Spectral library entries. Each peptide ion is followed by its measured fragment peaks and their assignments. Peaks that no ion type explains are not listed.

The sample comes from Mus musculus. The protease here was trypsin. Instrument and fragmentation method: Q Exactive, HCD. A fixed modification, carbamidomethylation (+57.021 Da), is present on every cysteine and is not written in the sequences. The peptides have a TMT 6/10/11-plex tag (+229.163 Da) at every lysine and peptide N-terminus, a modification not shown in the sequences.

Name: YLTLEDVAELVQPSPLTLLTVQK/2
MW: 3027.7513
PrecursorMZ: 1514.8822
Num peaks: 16
183.150 24 int PL-CO
211.145 6 int PL
230.170 100 tag ion
365.239 14 a1
376.276 28 y1
393.234 32 b1
504.336 14 y2
506.319 27 b2
589.355 8 b3-H2O
607.367 14 b3
720.449 9 b4
849.495 19 b5
964.521 54 b6
1063.587 13 b7
1134.620 9 b8
1263.663 9 b9
Reliability: 0.99

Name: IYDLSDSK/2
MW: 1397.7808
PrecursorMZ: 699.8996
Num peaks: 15
136.076 4 immonium Y
230.171 100 tag ion
315.260 21 a1
343.255 24 b1
376.276 14 y1
463.309 46 y2
506.318 6 b2
520.267 8 y7-NH3++
578.334 4 y3
621.345 36 b3
665.367 7 y4
734.428 4 b4
778.453 13 y5
936.486 11 b6
1056.539 7 y7
Reliability: 0.99

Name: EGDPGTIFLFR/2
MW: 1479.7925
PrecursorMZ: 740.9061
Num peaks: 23
120.081 33 immonium F
158.093 11 y1-NH3
175.119 37 y1
230.171 43 tag ion
233.165 7 int IF-CO
238.119 10 int PGT-H2O
256.129 4 int PGT
261.160 7 int IF
305.161 11 y2-NH3
322.187 5 y2
331.219 12 a1
359.213 15 b1
369.213 4 int PGTI
416.235 7 b2
435.272 21 y3
516.283 5 int PGTIF
531.262 100 b3
685.333 4 b5
768.372 12 b6-H2O
786.385 12 b6
899.467 9 b7
950.547 92 y8
1046.539 6 b8
Reliability: 0.99